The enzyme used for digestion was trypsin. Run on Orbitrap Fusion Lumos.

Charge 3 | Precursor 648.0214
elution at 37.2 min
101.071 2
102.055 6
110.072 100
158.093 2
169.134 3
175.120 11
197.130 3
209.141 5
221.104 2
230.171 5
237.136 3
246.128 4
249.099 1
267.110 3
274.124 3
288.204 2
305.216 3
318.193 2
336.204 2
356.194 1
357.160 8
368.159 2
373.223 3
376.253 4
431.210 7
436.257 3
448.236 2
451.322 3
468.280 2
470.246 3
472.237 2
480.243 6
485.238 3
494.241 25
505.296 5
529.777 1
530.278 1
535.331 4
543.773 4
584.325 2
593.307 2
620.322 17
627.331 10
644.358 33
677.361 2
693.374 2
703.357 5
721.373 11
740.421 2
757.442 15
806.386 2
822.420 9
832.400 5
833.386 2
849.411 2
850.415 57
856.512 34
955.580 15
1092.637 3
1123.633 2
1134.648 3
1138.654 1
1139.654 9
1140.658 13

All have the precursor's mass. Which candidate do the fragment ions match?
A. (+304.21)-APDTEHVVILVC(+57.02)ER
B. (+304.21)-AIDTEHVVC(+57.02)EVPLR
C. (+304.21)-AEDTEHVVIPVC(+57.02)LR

Which one? C, (+304.21)-AEDTEHVVIPVC(+57.02)LR. The b and y ion matches total 3 for A, 3 for B and 16 for C.

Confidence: very strong
Peaks accounted for: 102.06: Imm-E, 110.07: Imm-H, 158.09: y1-NH3, 169.13: int. PV-CO, 175.12: y1, 197.13: int. PV, 209.14: int. HV-CO, 237.14: int. HV, 246.13: int. C(+57.02)L-CO, 249.10: int. EH-H2O, 267.11: int. EH, 274.12: int. C(+57.02)L, 288.20: y2, 305.22: intact tag, 336.20: int. HVV, 357.16: int. PVC(+57.02), 368.16: int. TEH, 376.25: b1, 431.21: y3-NH3, 448.24: y3, 470.25: int. IPVC(+57.02), 485.24: b6-H2O^2+, 494.24: b6^2+, 505.30: b2, 530.28: y4-NH3, 543.77: b7^2+, 593.31: b8^2+, 620.32: b3, 627.33: y5-NH3, 644.36: y5, 693.37: a4, 703.36: b4-H2O, 721.37: b4, 740.42: y6-NH3, 757.44: y6, 822.42: a5, 832.40: b5-H2O, 850.42: b5, 856.51: y7, 955.58: y8, 1092.64: y9